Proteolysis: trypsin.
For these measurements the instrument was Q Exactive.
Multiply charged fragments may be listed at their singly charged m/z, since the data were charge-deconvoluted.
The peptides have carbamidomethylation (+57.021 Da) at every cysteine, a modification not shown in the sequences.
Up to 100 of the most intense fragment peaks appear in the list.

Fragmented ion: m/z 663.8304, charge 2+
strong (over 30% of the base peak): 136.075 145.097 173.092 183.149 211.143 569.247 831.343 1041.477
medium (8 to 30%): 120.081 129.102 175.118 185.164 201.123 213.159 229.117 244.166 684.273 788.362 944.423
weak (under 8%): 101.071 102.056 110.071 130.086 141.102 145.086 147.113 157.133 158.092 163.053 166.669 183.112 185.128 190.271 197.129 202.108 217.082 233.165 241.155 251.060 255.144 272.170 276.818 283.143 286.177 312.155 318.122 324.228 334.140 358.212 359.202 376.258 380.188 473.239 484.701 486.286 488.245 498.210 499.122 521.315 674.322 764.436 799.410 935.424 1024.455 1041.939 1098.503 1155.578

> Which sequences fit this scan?
#1 TALPLFDAYCR (prob. 99%)

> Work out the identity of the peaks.
175.118 = y1 +R, 498.210 = y3 +YC, 569.247 = y4 +A, 684.273 = y5 +D, 831.343 = y6 +F, 944.423 = y7 +L, 1041.477 = y8 +P, 173.092 = b2 +TA, 286.177 = b3 +L, 158.092 = y1-NH3, 318.122 = y2-NH3, 1024.455 = y8-NH3, 145.097 = a2, 157.133 = internal AL-CO, 183.149 = internal LP-CO, 185.128 = internal AL, 211.143 = internal LP, 324.228 = internal LPL, 334.140 = internal FDA, 358.212 = internal PLF, 473.239 = internal PLFD, 120.081 = immonium F, 136.075 = immonium Y

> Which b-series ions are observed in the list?
b2 and b3.

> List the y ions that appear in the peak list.
y1, y3, y4, y5, y6, y7 and y8.

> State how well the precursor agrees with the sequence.
The calculated m/z equals 663.8292; accordingly, the error equals +1.8 ppm.

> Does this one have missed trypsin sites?
No missed cleavages.